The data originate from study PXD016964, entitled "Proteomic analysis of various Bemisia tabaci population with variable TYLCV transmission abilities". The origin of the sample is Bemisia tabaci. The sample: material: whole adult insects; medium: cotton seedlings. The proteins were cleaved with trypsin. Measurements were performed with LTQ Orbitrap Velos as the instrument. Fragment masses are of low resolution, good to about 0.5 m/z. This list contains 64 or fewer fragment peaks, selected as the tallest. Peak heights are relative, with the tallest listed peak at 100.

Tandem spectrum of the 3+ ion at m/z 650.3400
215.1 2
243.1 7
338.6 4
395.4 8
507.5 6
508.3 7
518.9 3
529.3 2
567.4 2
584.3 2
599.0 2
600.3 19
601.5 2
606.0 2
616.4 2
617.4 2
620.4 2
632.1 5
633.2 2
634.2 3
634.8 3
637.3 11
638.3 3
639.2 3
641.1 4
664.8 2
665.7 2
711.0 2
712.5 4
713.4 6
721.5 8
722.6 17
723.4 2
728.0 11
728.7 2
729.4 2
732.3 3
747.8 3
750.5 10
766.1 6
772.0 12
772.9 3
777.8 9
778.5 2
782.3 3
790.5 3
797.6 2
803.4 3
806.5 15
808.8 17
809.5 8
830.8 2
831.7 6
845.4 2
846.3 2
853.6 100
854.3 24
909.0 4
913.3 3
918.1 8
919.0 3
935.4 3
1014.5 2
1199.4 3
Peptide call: LNQVEESITNALEIGYR
Match probability: 0.99
Elemental formula: C84H137N23O30
Intensity explained: 26%
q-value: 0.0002
Taxon: Bemisia tabaci
Precursor neutral mass: 1947.998 Da
Stretches of unproven order: L1-V4, S7-I8, N10-A11, Y16-R17
Assignments:
215.1 2 none
243.1 7 none
338.6 4 none
395.4 8 y3
507.5 6 none
508.3 7 y4
518.9 3 y9++
529.3 2 none
567.4 2 none
584.3 2 b5
599.0 2 none
600.3 19 b11++
601.5 2 none
606.0 2 none
616.4 2 none
617.4 2 none
620.4 2 none
632.1 5 none
633.2 2 none
634.2 3 none
634.8 3 none
637.3 11 y5
638.3 3 y5 iso1
639.2 3 none
641.1 4 none
664.8 2 none
665.7 2 none
711.0 2 none
712.5 4 none
713.4 6 b6
721.5 8 b13++
722.6 17 none
723.4 2 none
728.0 11 none
728.7 2 none
729.4 2 none
732.3 3 none
747.8 3 y13++
750.5 10 y6
766.1 6 none
772.0 12 none
772.9 3 none
777.8 9 b14++
778.5 2 none
782.3 3 none
790.5 3 none
797.6 2 none
803.4 3 none
806.5 15 b15++
808.8 17 none
809.5 8 none
830.8 2 none
831.7 6 none
845.4 2 none
846.3 2 none
853.6 100 none
854.3 24 none
909.0 4 none
913.3 3 none
918.1 8 none
919.0 3 none
935.4 3 y8
1014.5 2 b9
1199.4 3 none